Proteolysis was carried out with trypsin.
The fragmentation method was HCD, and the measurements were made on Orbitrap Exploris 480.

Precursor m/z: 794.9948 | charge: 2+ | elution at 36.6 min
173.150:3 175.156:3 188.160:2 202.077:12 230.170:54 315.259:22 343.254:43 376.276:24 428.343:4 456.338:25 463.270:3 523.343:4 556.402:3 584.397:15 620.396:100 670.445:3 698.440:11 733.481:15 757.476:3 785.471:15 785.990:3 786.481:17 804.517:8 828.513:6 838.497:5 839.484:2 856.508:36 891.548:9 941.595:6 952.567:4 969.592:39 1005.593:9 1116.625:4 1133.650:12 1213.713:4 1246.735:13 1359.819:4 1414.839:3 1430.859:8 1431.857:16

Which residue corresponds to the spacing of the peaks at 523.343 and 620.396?
The gap equals 97.053 and corresponds to proline (P), which has a residue mass of 97.053.

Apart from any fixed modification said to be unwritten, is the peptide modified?
Yes, modified as follows: a TMT 6/10/11-plex tag on the N-terminus and a TMT 6/10/11-plex tag on K10.

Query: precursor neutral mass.
Evaluating 2 × (m/z − 1.00728) gives 1587.975 Da.

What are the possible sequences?
(tmt)-IIQNSALPFK(tmt)
ID confidence: 0.99

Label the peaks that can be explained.
230.170 [tag ion], 315.259 [a1], 343.254 [b1], 376.276 [y1], 428.343 [a2], 456.338 [b2], 523.343 [y2], 556.402 [a3], 584.397 [b3], 620.396 [y3], 670.445 [a4], 698.440 [b4], 733.481 [y4], 757.476 [a5], 785.471 [b5], 785.990 [parent-H2O++], 786.481 [parent-NH3++], 804.517 [y5], 828.513 [a6], 838.497 [b6-H2O], 839.484 [b6-NH3], 856.508 [b6], 891.548 [y6], 941.595 [a7], 952.567 [b7-NH3], 969.592 [b7], 1005.593 [y7], 1116.625 [y8-NH3], 1133.650 [y8], 1213.713 [b9], 1246.735 [y9]